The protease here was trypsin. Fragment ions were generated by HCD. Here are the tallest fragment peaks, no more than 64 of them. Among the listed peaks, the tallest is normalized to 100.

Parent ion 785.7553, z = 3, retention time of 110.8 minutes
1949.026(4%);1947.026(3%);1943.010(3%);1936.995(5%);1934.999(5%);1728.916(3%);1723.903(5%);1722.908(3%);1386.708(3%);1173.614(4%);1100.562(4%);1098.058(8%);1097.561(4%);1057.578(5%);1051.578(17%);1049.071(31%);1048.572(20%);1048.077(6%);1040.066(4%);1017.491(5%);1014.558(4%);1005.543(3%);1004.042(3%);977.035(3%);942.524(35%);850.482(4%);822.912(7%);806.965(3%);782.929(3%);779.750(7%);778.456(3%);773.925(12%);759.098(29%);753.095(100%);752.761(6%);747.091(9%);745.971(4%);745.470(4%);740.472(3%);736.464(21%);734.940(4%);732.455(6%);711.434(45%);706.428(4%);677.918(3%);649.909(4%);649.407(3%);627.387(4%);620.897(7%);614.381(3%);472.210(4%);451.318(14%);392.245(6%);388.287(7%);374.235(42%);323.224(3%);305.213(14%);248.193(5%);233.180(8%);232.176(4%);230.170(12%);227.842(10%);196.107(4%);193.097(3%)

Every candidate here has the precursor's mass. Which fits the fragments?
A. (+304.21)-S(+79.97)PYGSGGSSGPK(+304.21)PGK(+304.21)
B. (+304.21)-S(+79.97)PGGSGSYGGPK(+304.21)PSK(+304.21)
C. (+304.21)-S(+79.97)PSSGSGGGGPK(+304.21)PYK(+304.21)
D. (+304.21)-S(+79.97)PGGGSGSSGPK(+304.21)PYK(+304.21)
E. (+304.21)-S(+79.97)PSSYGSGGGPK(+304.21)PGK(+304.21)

(+304.21)-S(+79.97)PSSGSGGGGPK(+304.21)PYK(+304.21), option C.

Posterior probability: 95%
Fragment ions:
* 451.318 = y1
* 614.381 = y2
* 711.434 = y3
* 620.897 = y5²⁺
* 649.407 = y6²⁺
* 677.918 = y7²⁺
* 706.428 = y8²⁺
* 734.940 = y9²⁺
* 778.456 = y10²⁺
* 806.965 = y11²⁺
* 850.482 = y12²⁺
* 942.524 = y14²⁺
* 472.210 = b1
* 822.912 = b12²⁺
* 1017.491 = b10-H3PO4
* 773.925 = b12-H3PO4²⁺
* 753.095 = prec-H3PO4³⁺
* 779.750 = prec-H2O³⁺
* 305.213 = tag ion
* 649.909 = y6²⁺ 13C